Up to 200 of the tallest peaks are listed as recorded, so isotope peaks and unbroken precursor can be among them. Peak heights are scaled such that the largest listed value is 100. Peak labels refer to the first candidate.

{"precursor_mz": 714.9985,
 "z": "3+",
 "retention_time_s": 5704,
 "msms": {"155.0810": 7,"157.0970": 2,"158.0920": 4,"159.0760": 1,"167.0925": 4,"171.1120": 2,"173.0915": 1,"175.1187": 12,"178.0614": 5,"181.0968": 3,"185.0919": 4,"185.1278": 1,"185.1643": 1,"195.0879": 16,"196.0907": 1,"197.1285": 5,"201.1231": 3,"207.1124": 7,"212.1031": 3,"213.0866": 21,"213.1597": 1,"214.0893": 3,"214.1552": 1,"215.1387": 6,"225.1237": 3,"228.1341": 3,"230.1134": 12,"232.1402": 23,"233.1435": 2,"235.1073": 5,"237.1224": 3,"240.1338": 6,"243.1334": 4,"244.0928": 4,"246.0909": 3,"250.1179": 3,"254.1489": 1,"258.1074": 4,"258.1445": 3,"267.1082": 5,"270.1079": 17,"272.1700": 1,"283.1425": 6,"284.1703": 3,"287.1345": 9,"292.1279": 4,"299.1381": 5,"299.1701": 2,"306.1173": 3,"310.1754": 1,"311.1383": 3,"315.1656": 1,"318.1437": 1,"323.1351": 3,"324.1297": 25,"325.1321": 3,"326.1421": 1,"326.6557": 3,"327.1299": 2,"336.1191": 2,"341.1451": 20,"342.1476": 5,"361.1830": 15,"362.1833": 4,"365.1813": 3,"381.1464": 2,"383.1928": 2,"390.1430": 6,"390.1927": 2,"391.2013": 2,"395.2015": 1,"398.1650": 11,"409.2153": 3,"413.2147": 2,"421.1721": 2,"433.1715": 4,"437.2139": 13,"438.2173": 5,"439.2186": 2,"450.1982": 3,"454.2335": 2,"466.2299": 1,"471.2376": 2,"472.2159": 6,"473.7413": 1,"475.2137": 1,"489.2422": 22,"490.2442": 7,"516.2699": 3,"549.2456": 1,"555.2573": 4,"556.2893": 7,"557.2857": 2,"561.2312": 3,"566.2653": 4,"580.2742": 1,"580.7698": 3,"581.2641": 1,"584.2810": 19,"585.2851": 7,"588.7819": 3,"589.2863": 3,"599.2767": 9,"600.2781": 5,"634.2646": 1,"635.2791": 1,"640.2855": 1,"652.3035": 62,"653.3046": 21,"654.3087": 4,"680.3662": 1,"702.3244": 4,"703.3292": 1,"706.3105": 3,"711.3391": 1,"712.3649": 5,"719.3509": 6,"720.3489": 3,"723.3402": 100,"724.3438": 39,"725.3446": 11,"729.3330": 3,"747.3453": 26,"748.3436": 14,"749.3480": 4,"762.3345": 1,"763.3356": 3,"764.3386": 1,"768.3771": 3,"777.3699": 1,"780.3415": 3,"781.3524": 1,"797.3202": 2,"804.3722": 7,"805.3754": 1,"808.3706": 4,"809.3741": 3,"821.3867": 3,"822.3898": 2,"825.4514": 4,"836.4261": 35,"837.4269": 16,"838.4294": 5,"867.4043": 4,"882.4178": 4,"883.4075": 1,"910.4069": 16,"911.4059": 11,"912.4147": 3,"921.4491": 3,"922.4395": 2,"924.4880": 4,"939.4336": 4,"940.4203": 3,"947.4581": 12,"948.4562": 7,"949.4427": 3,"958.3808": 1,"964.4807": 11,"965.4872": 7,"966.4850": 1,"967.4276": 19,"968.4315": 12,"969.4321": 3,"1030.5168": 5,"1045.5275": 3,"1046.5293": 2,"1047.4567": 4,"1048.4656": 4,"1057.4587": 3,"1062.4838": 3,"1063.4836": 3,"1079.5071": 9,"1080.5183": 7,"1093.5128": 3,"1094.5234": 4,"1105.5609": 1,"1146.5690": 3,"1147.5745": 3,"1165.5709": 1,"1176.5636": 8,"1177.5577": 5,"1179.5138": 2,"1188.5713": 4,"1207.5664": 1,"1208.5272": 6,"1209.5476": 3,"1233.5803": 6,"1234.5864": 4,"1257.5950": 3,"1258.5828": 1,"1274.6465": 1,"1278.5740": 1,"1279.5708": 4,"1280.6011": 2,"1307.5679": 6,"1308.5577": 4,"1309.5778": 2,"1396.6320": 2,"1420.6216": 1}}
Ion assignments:
mz,ion
175.1187,y1+ +R
232.1402,y2+ +G
361.1830,y3+ +E
181.0968,y3++
489.2422,y4+ +Q
652.3035,y5+ +Y
326.6557,y5++
723.3402,y6+ +A
836.4261,y7+ +L
964.4807,y8+ +Q
1079.5071,y9+ +D
1176.5636,y10+ +P
588.7819,y10++
1233.5803,y11+ +G
195.0879,b2+ +GH
324.1297,b3+ +E
437.2139,b4+ +L
584.2810,b5+ +F
747.3453,b6+ +Y
910.4069,b7+ +Y
967.4276,b8+ +G
1179.5138,b10+ +PD
1307.5679,b11+ +Q
158.0920,y1-NH3+
472.2159,y4-NH3+
635.2791,y5-NH3+
318.1437,y5-NH3++
706.3105,y6-NH3+
947.4581,y8-NH3+
473.7413,y8-H2O++
1062.4838,y9-NH3+
580.2742,y10-NH3++
306.1173,b3-H2O+
729.3330,b6-H2O+
475.2137,b8-H2O++
167.0925,a2+
556.2893,a5+
719.3509,a6+
882.4178,a7+
939.4336,a8+
1279.5708,a11+
155.0810,internal GP
185.0919,internal PD-CO
185.1278,internal LA
207.1124,internal AY-CO
213.0866,internal PD
215.1387,internal EL-CO
225.1237,internal EL-H2O
230.1134,internal QE-CO
235.1073,internal AY
243.1334,internal EL
244.0928,internal DQ
258.1074,internal QE
267.1082,internal HE
270.1079,internal GPD
283.1425,internal FY-CO
292.1279,internal YQ
311.1383,internal FY
341.1451,internal PDQ
398.1650,internal GPDQ
421.1721,internal YQE
433.1715,internal YGPD
196.0907,b2+ M+1
214.0893,internal PD M+1
233.1435,y2+ M+1
325.1321,b3+ M+1
342.1476,internal PDQ M+1
362.1833,y3+ M+1
438.2173,b4+ M+1
439.2186,b4+ M+2
490.2442,y4+ M+1
585.2851,b5+ M+1
589.2863,y10++ M+1
653.3046,y5+ M+1
654.3087,y5+ M+2
720.3489,a6+ M+1
724.3438,y6+ M+1
725.3446,y6+ M+2
748.3436,b6+ M+1
749.3480,b6+ M+2
837.4269,y7+ M+1
838.4294,y7+ M+2
911.4059,b7+ M+1
912.4147,b7+ M+2
948.4562,y8-NH3+ M+1
965.4872,y8+ M+1
966.4850,y8+ M+2
968.4315,b8+ M+1
969.4321,b8+ M+2
1063.4836,y9-NH3+ M+1
1080.5183,y9+ M+1
1177.5577,y10+ M+1
1234.5864,y11+ M+1
First choice: GHELFYYGPDQLAYQEGR
Confidence: secure, 99%
Mods: none
Molecular formula: C98H135N25O30
Monoisotopic mass: 2141.9807 Da
Precursor mass error: -3.3 ppm
Matched intensity: 75%
Cleavages seen: 16 of 17
Taxon: Ruegeria pomeroyi
Order not fixed by the main ion series: G1-H2
Probable co-eluting peptide: MGIHGNSTC[Carbamidomethyl]VMNYDGATGYLLGEEHK (4+), giving y2+ 284.1703, y3+ 413.2147, y5+ 599.2767, y6+ 712.3649, b9+ 958.3808, y9+ 1045.5275, b10+ 1057.4587

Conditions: Species listed for the study: Alteromonas macleodii and Ruegeria pomeroyi DSS-3. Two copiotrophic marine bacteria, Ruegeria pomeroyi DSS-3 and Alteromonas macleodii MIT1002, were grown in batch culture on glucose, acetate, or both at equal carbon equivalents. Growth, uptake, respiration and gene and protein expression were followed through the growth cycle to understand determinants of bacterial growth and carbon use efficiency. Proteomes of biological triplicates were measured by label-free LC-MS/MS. Sample conditions: strain: DSS-3; material: cells; medium: acetate. Proteolysis was carried out with trypsin. Which instrument? Orbitrap Fusion.